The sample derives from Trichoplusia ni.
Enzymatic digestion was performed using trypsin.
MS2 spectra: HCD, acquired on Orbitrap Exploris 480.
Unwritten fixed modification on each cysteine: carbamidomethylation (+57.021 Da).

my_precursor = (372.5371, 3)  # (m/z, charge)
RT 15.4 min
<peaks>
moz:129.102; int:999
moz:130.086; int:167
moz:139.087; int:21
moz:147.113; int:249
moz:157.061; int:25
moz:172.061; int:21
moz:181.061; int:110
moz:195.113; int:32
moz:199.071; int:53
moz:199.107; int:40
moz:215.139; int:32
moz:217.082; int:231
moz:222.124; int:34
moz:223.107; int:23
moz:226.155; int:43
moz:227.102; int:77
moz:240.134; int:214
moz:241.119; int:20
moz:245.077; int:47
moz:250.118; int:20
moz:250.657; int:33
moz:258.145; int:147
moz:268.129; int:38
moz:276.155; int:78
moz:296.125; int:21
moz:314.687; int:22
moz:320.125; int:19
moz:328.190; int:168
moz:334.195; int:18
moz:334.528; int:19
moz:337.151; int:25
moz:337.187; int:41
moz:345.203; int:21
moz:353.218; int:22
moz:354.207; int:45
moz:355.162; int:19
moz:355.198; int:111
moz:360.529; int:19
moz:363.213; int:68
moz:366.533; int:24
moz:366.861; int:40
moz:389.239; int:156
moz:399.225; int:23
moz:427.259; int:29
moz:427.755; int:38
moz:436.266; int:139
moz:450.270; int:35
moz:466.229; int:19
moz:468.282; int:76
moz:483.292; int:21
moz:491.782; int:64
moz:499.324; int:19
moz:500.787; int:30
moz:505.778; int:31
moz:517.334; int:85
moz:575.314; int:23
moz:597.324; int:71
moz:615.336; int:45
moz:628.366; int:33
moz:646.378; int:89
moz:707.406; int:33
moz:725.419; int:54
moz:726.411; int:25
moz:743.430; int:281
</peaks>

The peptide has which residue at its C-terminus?
Lysine, K.

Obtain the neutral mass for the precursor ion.
1114.589 Da. Working: subtract the proton mass 1.00728 from the m/z, then multiply by 3.

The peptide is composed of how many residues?
9 residues in total.

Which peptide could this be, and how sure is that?
- DEKPEKLEK (very high, 99%)

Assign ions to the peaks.
y1-H2O	129.102
y1-NH3	130.086
y1	147.113
a2	217.082
int. KP	226.155
b4-NH3++	227.102
b2	245.077
y4-NH3++	250.657
y2-H2O	258.145
y2	276.155
y5-H2O++	314.687
y8+++	334.195
y8+++ iso1	334.528
int. EKP-H2O	337.187
b3-H2O	355.162
int. EKP	355.198
y6-H2O++	363.213
precursor-H2O+++	366.533
precursor-NH3+++	366.861
y3	389.239
y7-H2O++	427.259
y7-NH3++	427.755
y7++	436.266
int. PEKL	468.282
int. KPEK	483.292
y8-H2O++	491.782
y4-H2O	499.324
y8++	500.787
y4	517.334
int. PEKLE	597.324
y5-H2O	628.366
y5	646.378
y6-H2O	725.419
y6	743.430